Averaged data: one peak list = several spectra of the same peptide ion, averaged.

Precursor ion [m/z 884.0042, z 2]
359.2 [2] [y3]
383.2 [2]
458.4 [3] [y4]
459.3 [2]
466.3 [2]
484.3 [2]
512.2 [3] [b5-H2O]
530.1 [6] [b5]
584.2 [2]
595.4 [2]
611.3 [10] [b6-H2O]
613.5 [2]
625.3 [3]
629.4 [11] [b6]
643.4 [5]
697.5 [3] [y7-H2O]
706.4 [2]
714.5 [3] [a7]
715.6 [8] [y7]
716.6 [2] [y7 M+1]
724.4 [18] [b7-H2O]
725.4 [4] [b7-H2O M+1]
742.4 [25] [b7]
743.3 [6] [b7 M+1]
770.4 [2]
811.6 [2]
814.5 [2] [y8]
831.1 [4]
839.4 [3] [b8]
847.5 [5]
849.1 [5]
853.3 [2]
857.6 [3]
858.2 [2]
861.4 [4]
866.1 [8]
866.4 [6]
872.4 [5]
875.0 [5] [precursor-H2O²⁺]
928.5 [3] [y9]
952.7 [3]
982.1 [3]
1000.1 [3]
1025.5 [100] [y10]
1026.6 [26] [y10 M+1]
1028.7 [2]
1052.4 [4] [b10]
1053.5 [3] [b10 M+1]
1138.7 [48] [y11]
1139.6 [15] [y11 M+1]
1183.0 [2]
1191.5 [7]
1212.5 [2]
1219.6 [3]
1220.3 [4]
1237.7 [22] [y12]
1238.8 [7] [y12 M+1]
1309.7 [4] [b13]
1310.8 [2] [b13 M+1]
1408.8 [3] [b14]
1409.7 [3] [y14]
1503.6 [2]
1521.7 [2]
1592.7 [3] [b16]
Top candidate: VEETAVLPNVGSIVLAR
Certainty: 0.99
Lower-ranked matches: none in contention
PTMs: none; Molecular formula: C78H135N21O25; Intensity explained: 77%; Taxon: Schizosaccharomyces pombe; Residues the ladder does not order: V1-E3, T4-A5, G11-I13, L15-A16

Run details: The sample originates from Schizosaccharomyces pombe. The method of fragmentation was CID. Fragment m/z values are accurate only to about 0.5.